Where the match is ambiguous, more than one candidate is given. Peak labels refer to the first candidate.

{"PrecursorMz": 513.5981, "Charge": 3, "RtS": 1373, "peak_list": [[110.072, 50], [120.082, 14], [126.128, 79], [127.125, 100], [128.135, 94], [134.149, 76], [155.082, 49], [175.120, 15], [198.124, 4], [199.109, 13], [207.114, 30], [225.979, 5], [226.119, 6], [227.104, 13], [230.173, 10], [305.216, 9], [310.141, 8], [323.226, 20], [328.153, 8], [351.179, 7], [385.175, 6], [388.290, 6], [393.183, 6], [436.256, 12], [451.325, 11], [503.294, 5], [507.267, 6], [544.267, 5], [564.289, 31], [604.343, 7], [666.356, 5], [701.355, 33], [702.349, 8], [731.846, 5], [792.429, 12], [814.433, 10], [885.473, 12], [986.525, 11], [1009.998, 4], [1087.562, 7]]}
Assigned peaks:
110.072,H immonium
120.082,F immonium
155.082,b2
175.120,y1
198.124,a3
226.119,b3
310.141,internal-PET-H2O
328.153,internal-PET
351.179,y6++
507.267,y4
564.289,y5
701.355,y6
814.433,y7
885.473,y8
986.525,y9
1087.562,y10
Potential peptides:
1. PGAPETTALHGGFQR (prob. 0.99)
Mods: none; Elemental formula: C67H103N21O21; Theoretical neutral mass: 1537.7637 Da; Precursor error: +5.7 ppm; Intensity explained: 33%; From protein: Autophagy-related protein 9A (Atg9a, Q68FE2); Location: 769-783; Stretches of unproven order: P1-G2, P4-E5, G12-Q14

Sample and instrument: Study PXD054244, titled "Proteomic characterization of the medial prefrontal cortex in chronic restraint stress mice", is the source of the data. The sample was obtained from Mus musculus. Sample conditions: material: medial prefrontal cortex. Proteolysis: trypsin. Spectra were acquired on Orbitrap Fusion Lumos.